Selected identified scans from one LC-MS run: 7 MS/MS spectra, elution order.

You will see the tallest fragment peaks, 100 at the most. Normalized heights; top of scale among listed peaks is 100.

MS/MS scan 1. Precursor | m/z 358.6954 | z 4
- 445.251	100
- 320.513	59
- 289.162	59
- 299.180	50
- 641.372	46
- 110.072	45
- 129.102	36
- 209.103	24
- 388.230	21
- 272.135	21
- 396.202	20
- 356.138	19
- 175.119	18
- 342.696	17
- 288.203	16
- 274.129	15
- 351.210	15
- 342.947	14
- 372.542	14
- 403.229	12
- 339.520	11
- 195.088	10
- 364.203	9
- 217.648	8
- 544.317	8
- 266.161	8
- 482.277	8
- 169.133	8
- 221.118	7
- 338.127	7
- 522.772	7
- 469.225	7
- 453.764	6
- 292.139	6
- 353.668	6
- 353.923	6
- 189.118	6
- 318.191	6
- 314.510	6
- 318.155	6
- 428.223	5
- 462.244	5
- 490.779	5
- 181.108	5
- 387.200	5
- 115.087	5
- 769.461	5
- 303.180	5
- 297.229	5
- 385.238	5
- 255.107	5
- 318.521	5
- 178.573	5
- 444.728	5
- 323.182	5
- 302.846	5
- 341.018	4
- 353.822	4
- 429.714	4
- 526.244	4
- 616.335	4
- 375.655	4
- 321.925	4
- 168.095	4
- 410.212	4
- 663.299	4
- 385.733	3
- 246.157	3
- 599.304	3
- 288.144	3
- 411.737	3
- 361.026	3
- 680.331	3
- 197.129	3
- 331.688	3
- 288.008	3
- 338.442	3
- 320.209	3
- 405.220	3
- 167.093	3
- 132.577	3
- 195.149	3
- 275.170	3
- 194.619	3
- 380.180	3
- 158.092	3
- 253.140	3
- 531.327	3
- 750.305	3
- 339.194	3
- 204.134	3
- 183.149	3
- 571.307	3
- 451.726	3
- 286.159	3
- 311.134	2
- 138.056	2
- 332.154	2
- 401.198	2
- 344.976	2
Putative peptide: HAM[Oxidation]LGHKPVGVNR
Probability: 0.99
Alternatives: none
Peak labels: imm. H = 110.07, y(1)-NH3 = 158.09, internal GH-CO = 167.09, internal PV-CO = 169.13, y(1) = 175.12, b(3)²⁺ = 178.57, a(2) = 181.11, y(3)²⁺ = 194.62, internal GH = 195.09, internal PV = 197.13, b(2) = 209.10, internal HK = 266.16, y(2)-NH3 = 272.14, y(2) = 289.16, b(3)-CH4SO = 292.14, y(8)³⁺ = 302.85, y(8)³⁺ isotope = 303.18, internal GHK = 323.18, b(6)²⁺ = 332.15, b(3)-H2O = 338.13, precursor-CH4SO⁴⁺ = 342.70, precursor-CH4SO⁴⁺ isotope = 342.95, b(3) = 356.14, y(7)²⁺ = 385.24, b(7)-H2O²⁺ = 387.20, y(3) = 388.23, b(7)²⁺ = 396.20, y(4)-NH3 = 428.22, b(8)²⁺ = 444.73, y(4) = 445.25, y(8)²⁺ = 453.76, b(5)-CH4SO = 462.24, b(4) = 469.23, y(9)²⁺ = 482.28, b(10)²⁺ = 522.77, b(5) = 526.24, y(5) = 544.32, b(6)-CH4SO = 599.30, y(6) = 641.37, b(6) = 663.30, y(7) = 769.46

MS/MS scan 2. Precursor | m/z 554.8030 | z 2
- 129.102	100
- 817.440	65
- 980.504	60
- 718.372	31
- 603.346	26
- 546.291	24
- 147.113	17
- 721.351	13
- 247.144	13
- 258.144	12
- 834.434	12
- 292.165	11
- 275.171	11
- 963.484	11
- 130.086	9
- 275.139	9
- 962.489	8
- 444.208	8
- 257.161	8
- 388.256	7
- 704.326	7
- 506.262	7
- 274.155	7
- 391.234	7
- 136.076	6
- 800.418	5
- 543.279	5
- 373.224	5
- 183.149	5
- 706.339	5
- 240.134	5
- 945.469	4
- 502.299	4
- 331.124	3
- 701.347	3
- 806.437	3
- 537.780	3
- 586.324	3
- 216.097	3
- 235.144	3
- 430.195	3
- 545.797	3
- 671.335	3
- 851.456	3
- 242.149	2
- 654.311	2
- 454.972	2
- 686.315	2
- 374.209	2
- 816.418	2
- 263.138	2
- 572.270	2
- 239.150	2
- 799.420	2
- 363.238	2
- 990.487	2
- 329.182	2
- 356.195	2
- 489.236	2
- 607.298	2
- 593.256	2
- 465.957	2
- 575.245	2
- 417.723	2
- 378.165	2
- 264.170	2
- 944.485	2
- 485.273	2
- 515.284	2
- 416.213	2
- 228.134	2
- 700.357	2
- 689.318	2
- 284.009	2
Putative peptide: KYVDTNLQK
Probability: 0.99
Alternatives: none
Peak labels: y(1)-H2O = 129.10, y(1)-NH3 = 130.09, imm. Y = 136.08, y(1) = 147.11, internal TN = 216.10, internal NL = 228.13, internal YV-CO = 235.14, internal LQ = 242.15, y(2)-H2O = 257.16, y(2)-NH3 = 258.14, internal YV = 263.14, a(2) = 264.17, b(2)-H2O = 274.16, b(2)-NH3 = 275.14, y(2) = 275.17, b(2) = 292.17, internal TNL = 329.18, internal DTN = 331.12, internal NLQ = 356.20, a(3) = 363.24, b(3)-H2O = 373.22, b(3)-NH3 = 374.21, internal YVD = 378.17, y(3) = 388.26, b(3) = 391.23, b(7)²⁺ = 417.72, internal VDTN = 430.20, internal DTNL = 444.21, y(4)-NH3 = 485.27, b(4)-NH3 = 489.24, y(4) = 502.30, b(4) = 506.26, precursor-H2O²⁺ = 545.80, precursor-NH3²⁺ = 546.29, y(5)-NH3 = 586.32, y(5) = 603.35, y(6)-H2O = 700.36, y(6)-NH3 = 701.35, b(6)-NH3 = 704.33, y(6) = 718.37, b(6) = 721.35, y(7)-NH3 = 800.42, a(7) = 806.44, b(7)-H2O = 816.42, y(7) = 817.44, b(7) = 834.43, b(8)-H2O = 944.49, b(8)-NH3 = 945.47, b(8) = 962.49, y(8)-NH3 = 963.48, y(8) = 980.50

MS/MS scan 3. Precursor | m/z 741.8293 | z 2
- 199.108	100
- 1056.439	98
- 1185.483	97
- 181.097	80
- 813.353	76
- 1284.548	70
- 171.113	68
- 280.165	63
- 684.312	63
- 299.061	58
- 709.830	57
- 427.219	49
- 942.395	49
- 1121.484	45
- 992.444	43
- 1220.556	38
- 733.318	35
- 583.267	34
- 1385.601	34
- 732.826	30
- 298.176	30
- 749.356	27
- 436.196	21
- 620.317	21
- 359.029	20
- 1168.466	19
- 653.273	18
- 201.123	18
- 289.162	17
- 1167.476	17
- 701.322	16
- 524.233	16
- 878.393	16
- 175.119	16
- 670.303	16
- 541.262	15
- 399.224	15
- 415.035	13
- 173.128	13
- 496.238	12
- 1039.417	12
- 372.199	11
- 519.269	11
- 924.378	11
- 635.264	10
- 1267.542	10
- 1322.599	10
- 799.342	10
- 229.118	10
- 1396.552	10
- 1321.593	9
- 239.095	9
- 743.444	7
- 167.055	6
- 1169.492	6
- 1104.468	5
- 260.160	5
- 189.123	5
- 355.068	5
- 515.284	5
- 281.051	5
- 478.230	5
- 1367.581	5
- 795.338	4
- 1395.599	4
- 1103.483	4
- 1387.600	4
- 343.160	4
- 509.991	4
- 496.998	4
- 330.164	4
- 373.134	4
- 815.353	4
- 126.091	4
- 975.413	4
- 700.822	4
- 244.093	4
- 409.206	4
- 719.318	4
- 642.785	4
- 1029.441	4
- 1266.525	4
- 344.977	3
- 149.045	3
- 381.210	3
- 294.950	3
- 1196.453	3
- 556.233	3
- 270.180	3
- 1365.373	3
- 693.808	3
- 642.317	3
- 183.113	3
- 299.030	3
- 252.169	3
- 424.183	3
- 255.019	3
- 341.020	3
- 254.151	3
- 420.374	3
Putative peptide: PTVENEETFM[Oxidation]NR
Probability: 0.99
Alternatives: none
Peak labels: a(2) = 171.11, internal TV-CO = 173.13, y(1) = 175.12, b(2)-H2O = 181.10, internal TV-H2O = 183.11, b(2) = 199.11, internal TV = 201.12, internal VE = 229.12, internal EN = 244.09, a(3) = 270.18, b(3)-H2O = 280.17, y(2) = 289.16, b(3) = 298.18, internal TVE = 330.16, internal VEN = 343.16, y(3)-CH4SO = 372.20, internal ENE = 373.13, a(4) = 399.22, b(4)-H2O = 409.21, b(4) = 427.22, y(3) = 436.20, y(4)-CH4SO = 519.27, b(5)-NH3 = 524.23, b(5) = 541.26, y(4) = 583.27, y(5)-CH4SO = 620.32, y(10)²⁺ = 642.79, b(6)-NH3 = 653.27, b(6) = 670.30, y(5) = 684.31, precursor-CH4SO²⁺ = 709.83, precursor-H2O²⁺ = 732.83, precursor-NH3²⁺ = 733.32, y(6)-CH4SO = 749.36, y(6)-H2O = 795.34, b(7) = 799.34, y(6) = 813.35, y(7)-CH4SO = 878.39, y(7)-H2O = 924.38, y(7) = 942.40, y(8)-CH4SO = 992.44, b(9)-H2O = 1029.44, y(8)-NH3 = 1039.42, y(8) = 1056.44, y(9)-CH4SO = 1121.48, y(9)-H2O = 1167.48, y(9)-NH3 = 1168.47, y(9) = 1185.48, y(10)-CH4SO = 1220.56, y(10)-H2O = 1266.53, y(10)-NH3 = 1267.54, y(10) = 1284.55, y(11)-CH4SO = 1321.59, y(11)-CH4SO isotope = 1322.60, y(11)-H2O = 1367.58, y(11) = 1385.60

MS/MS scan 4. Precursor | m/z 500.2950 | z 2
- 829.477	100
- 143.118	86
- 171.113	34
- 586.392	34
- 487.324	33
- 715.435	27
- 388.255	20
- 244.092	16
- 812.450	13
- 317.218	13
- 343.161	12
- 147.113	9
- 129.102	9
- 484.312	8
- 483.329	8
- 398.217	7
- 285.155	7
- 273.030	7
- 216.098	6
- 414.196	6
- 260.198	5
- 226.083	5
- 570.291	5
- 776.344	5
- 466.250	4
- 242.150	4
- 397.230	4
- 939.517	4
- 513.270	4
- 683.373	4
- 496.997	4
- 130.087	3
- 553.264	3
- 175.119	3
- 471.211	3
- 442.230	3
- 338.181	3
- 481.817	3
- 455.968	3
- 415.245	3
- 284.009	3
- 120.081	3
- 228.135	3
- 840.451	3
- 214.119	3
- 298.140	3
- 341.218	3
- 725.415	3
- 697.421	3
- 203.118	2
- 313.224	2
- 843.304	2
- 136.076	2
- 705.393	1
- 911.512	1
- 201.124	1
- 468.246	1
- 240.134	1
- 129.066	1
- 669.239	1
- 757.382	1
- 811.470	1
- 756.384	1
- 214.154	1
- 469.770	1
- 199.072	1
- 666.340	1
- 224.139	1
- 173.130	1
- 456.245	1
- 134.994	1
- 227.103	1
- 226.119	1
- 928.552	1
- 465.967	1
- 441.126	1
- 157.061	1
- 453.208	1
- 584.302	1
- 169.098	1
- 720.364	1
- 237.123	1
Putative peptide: AVNEVVAGIK
Probability: 0.99
Alternatives: none
Peak labels: internal AG = 129.07, y(1)-H2O = 129.10, y(1)-NH3 = 130.09, a(2) = 143.12, y(1) = 147.11, b(2) = 171.11, internal VN = 214.12, internal NE-CO = 216.10, internal NE-H2O = 226.08, internal VAG = 228.14, internal AGI = 242.15, internal NE = 244.09, y(2) = 260.20, b(3) = 285.16, y(3) = 317.22, internal VAGI = 341.22, internal VNE = 343.16, y(4) = 388.26, b(4) = 414.20, y(8)²⁺ = 415.25, internal VNEV = 442.23, y(5) = 487.32, b(5) = 513.27, y(6) = 586.39, b(7)-NH3 = 666.34, b(7) = 683.37, y(7)-H2O = 697.42, y(7) = 715.44, y(8)-H2O = 811.47, y(8)-NH3 = 812.45, y(8) = 829.48, y(9)-NH3 = 911.51, y(9) = 928.55

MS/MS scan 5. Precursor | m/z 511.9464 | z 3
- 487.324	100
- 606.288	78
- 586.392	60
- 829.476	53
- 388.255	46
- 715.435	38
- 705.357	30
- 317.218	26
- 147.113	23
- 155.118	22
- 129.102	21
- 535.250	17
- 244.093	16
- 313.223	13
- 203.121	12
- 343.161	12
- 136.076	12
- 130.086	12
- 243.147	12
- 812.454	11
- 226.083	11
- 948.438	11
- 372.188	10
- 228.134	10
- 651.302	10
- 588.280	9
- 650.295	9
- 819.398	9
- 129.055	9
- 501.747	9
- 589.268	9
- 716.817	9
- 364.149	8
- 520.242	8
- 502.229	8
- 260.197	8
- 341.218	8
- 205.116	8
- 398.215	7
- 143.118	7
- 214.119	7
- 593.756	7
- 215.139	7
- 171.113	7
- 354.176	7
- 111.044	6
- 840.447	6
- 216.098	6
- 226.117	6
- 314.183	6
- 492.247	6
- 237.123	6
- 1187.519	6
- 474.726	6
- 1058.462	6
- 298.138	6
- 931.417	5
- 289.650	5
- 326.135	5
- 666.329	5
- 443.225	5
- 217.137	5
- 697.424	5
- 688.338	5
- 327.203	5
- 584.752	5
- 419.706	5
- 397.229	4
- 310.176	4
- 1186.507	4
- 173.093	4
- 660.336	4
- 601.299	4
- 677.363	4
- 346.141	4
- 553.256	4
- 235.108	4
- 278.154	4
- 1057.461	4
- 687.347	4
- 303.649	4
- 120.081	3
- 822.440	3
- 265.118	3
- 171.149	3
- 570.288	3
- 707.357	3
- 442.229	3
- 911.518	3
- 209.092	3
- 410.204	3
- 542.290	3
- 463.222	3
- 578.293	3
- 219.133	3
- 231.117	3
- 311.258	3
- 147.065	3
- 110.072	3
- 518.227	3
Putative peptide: NKEYAVNEVVAGIK
Probability: 0.99
Alternatives: none
Peak labels: y(1)-H2O = 129.10, y(1)-NH3 = 130.09, imm. Y = 136.08, internal AV-CO = 143.12, y(1) = 147.11, internal AV = 171.11, internal VN = 214.12, internal NE-CO = 216.10, internal NE-H2O = 226.08, b(2)-NH3 = 226.12, internal VAG = 228.13, internal YA = 235.11, b(2) = 243.15, internal NE = 244.09, y(2) = 260.20, b(5)²⁺ = 303.65, y(3) = 317.22, internal VVAG = 327.20, internal VAGI = 341.22, internal VNE = 343.16, internal EYA-H2O = 346.14, b(3)-H2O = 354.18, internal EYA = 364.15, b(3) = 372.19, y(4) = 388.26, b(7)²⁺ = 410.20, internal VNEV = 442.23, internal EYAV = 463.22, b(8)²⁺ = 474.73, y(5) = 487.32, internal KEYA = 492.25, b(4)-NH3 = 518.23, b(4) = 535.25, a(5) = 578.29, y(6) = 586.39, b(5)-H2O = 588.28, b(5) = 606.29, a(6) = 677.36, b(6)-H2O = 687.35, y(7)-H2O = 697.42, b(6) = 705.36, y(7) = 715.44, y(8)-NH3 = 812.45, b(7) = 819.40, y(8) = 829.48, y(9)-NH3 = 911.52, b(8)-NH3 = 931.42, b(8) = 948.44

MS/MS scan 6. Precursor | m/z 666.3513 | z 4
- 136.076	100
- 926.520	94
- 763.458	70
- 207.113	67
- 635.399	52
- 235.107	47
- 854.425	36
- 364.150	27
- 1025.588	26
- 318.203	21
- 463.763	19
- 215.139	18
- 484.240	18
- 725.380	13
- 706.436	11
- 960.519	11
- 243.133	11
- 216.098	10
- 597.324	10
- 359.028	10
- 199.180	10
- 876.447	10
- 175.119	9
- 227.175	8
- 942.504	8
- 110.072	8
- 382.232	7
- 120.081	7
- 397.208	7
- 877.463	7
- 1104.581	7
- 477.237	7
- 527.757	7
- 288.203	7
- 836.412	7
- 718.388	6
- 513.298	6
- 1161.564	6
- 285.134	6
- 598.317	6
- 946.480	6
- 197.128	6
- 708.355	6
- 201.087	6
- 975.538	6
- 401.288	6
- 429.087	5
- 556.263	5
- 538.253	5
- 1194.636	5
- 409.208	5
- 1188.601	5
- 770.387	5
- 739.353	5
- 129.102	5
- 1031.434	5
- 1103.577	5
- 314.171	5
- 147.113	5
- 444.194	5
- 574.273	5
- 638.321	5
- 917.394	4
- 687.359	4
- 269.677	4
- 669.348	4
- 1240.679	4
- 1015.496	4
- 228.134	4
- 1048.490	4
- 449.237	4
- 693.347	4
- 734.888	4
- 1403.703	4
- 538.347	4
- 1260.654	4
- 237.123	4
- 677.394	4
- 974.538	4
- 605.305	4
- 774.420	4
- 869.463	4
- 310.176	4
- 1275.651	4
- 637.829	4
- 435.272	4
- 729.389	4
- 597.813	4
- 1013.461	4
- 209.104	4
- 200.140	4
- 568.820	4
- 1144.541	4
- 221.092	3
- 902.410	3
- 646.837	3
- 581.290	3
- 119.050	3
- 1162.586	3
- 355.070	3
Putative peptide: YAEILLAHPDAPMSQVYGAPHLLR
Probability: 0.99
Alternatives: none
Peak labels: imm. H = 110.07, imm. Y = 136.08, y(1) = 175.12, internal IL-CO = 199.18, internal QV-CO = 200.14, internal AE = 201.09, a(2) = 207.11, internal AH = 209.10, internal EI-CO = 215.14, internal SQ = 216.10, internal YG = 221.09, internal IL = 227.18, internal QV = 228.13, b(2) = 235.11, internal EI = 243.13, y(4)²⁺ = 269.68, y(2) = 288.20, internal AEI = 314.17, y(5)²⁺ = 318.20, b(3) = 364.15, y(7)²⁺ = 382.23, y(3) = 401.29, internal LLAH = 435.27, internal PMSQ = 444.19, a(4) = 449.24, y(8)²⁺ = 463.76, b(4) = 477.24, y(9)²⁺ = 513.30, y(4) = 538.35, y(10)-NH3²⁺ = 568.82, b(11)²⁺ = 597.81, y(5) = 635.40, y(6) = 706.44, y(20)³⁺ = 729.39, y(13)²⁺ = 734.89, y(7) = 763.46, y(16)²⁺ = 876.45, y(8) = 926.52, y(9) = 1025.59, y(11) = 1240.68

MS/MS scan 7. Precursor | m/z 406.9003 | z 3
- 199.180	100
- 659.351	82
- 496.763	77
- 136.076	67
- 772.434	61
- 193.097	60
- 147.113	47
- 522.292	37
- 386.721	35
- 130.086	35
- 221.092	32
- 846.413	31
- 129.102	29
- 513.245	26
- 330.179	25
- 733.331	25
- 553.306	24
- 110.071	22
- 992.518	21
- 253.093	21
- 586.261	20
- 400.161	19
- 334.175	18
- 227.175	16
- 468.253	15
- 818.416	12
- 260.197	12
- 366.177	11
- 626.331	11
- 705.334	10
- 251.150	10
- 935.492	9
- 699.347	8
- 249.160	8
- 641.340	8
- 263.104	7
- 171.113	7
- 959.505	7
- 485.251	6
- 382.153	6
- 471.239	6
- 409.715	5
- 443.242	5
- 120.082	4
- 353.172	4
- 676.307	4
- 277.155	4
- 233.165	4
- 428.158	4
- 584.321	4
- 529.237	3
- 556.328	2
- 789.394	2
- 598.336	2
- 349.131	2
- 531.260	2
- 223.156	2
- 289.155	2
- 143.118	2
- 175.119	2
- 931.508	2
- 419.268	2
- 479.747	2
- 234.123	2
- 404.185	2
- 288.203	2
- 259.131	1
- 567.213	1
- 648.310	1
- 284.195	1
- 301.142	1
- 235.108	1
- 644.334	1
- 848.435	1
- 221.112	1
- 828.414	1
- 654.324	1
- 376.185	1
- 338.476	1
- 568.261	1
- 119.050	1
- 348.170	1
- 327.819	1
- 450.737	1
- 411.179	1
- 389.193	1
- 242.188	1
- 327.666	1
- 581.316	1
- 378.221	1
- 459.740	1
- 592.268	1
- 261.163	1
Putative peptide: LLGYLHDFLK
Probability: 0.99
Alternatives: none
Peak labels: imm. H = 110.07, imm. F = 120.08, y(1)-H2O = 129.10, y(1)-NH3 = 130.09, imm. Y = 136.08, internal LG-CO = 143.12, y(1) = 147.11, internal LG = 171.11, internal GY-CO = 193.10, a(2) = 199.18, internal GY = 221.09, internal LH-CO = 223.16, b(2) = 227.18, internal DF-CO = 235.11, y(2)-H2O = 242.19, internal YL-CO = 249.16, internal LH = 251.15, internal HD = 253.09, y(2) = 260.20, internal DF = 263.10, internal YL = 277.16, b(3) = 284.20, y(5)²⁺ = 330.18, internal LGY = 334.18, internal LHD = 366.18, internal DFL = 376.19, y(6)²⁺ = 386.72, internal HDF = 400.16, y(7)-NH3²⁺ = 459.74, y(7)²⁺ = 468.25, y(8)²⁺ = 496.76, internal LHDF = 513.25, y(4) = 522.29, internal YLHD = 529.24, y(9)²⁺ = 553.31, y(5)-H2O = 641.34, y(5) = 659.35, y(6) = 772.43, a(8) = 931.51, y(7) = 935.49, b(8) = 959.51, y(8) = 992.52

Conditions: organism=Homo sapiens. Frag. method: HCD.